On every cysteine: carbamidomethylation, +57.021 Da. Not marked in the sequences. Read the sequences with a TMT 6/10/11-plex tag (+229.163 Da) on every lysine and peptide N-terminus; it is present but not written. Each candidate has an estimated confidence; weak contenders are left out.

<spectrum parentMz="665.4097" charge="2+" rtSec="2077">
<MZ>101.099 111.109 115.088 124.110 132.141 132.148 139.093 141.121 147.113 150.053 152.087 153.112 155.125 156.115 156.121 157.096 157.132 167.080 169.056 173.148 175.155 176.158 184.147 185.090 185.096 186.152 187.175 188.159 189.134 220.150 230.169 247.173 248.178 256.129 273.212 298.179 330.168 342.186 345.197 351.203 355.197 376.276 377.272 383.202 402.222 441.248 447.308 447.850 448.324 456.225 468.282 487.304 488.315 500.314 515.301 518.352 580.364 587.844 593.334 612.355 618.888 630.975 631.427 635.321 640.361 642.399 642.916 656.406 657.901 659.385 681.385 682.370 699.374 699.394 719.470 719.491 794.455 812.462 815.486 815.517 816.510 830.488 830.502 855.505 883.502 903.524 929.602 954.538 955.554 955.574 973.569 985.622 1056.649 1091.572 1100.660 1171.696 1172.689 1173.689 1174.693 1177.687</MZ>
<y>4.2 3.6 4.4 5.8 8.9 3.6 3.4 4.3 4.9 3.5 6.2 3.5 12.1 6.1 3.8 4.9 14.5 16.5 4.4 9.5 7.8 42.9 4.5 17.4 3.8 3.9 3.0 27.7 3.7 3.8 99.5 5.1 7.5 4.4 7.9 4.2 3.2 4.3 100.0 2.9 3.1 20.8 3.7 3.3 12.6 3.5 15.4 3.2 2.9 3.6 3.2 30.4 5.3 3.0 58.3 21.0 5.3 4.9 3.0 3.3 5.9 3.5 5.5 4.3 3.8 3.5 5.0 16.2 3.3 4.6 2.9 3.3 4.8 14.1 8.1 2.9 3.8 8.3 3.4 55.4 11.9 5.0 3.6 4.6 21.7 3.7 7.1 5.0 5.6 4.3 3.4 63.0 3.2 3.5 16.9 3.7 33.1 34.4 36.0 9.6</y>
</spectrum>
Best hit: N[+0.9840]GLPSLAAK
ID confidence: almost certain, 99%
Other candidates: none found
Modifications: deamidation on N1
Formula: C54[13C]8H106N12[15N]2O17
Monoisotopic mass: 1328.8069 Da
Precursor mass error: -1.6 ppm
Matched intensity: 53%
Protein: Mitochondrial carrier protein (HaLaN_15380, A0A699ZI74)
Position in protein: 148-156
Precursor neutral mass: 1328.805 Da
Annotated peaks:
b1 345.197
cleaved tag 230.169
y8 985.622
b3 515.301
y6 815.517
a3 487.304
b7 883.502
y3 518.352
y1 376.276
int(PS) 185.090
int(PS-H2O) 167.080
parent-H2O(2+) 656.406
y2 447.308
b5 699.394
b2 402.222
b6 812.462
y4 631.427
b8 954.538
int(PS-CO) 157.096
b6-H2O 794.455
b4 612.355
b5-NH3 682.370
int(GLPS) 355.197
b5-H2O 681.385

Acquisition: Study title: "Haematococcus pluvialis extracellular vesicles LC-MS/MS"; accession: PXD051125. EVs isolated from culture medium; proteins extracted with an exosome protein kit, reduced with DTT, alkylated with iodoacetamide, trypsin digested, C18 desalted, TMT labelled, HPLC fractionated, LC-MS/MS, MaxQuant. The sample: organism: Haematococcus pluvialis; material: extracellular vesicles from culture medium; treatment: high light (350 µmol/m2/s) and sodium acetate (45 mM) stress; extract: exosome protein extraction kit, tryptic peptides; method: TMT labelling, HPLC fractionation, LC-MS/MS. The enzyme used for digestion was trypsin.